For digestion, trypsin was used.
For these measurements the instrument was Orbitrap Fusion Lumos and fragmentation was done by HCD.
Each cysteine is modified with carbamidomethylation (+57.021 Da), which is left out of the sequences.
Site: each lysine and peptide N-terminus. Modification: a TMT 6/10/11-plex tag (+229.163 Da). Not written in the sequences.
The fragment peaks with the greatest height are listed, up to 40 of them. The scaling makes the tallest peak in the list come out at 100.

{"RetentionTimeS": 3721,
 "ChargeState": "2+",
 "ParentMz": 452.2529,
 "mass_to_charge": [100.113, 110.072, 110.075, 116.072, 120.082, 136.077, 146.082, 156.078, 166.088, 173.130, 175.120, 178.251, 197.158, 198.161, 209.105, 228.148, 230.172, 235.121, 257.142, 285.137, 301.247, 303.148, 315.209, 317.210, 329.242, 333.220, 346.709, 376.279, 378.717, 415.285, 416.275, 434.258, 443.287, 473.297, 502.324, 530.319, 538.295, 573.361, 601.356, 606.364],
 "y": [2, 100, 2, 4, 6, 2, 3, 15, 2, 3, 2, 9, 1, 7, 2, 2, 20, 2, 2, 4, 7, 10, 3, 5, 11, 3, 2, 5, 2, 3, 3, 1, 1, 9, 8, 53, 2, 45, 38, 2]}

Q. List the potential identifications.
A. VSGGAHF
Assignment confidence: 98%

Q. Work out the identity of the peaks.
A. y1 +F 166.088, y2 +H 303.148, b1 +V 329.242, b2 +S 416.275, b3 +G 473.297, b4 +G 530.319, b5 +A 601.356, y2-H2O 285.137, a1 301.247, a4 502.324, a5 573.361, int. AH 209.105, immonium H 110.072, immonium F 120.082, tag ion 230.172